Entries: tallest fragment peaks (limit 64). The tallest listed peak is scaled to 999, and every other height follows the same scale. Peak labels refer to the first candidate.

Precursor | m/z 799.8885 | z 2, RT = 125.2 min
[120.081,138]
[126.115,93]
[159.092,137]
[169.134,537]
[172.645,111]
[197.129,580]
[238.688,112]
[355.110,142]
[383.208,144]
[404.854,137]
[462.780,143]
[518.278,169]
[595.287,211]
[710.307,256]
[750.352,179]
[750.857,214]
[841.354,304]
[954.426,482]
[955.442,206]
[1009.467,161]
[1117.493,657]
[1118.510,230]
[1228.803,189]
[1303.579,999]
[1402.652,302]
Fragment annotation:
595.287,y5+
710.307,y6+ +D
841.354,y7+ +M
954.426,y8+ +I
1117.493,y9+ +Y
1303.579,y10+ +W
1402.652,y11+ +V
750.352,y12++ +P
197.129,b2+ +VP
169.134,a2+
383.208,internal PVW
120.081,immonium F
159.092,immonium W
750.857,y12++ iso1
Call: VPVWYIMDEFGSR, secure
Modifications: none
Monoisotopic mass: 1597.7599 Da
Share of listed intensity explained: 75%
Bonds covered: 8 of 12
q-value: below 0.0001
From protein: Tubulin--tyrosine ligase-like protein 12 (Ttll12, Q3UDE2)
Location: 183-195
Protein's organism: Mus musculus

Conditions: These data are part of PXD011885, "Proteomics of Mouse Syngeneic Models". The sample was taken from Mus musculus. Sample conditions: strain: CT26; tumor type: colorectal cancer; extract: membrane-enriched fraction. Protein digestion was performed with trypsin. How were the spectra acquired? On Q Exactive, using HCD.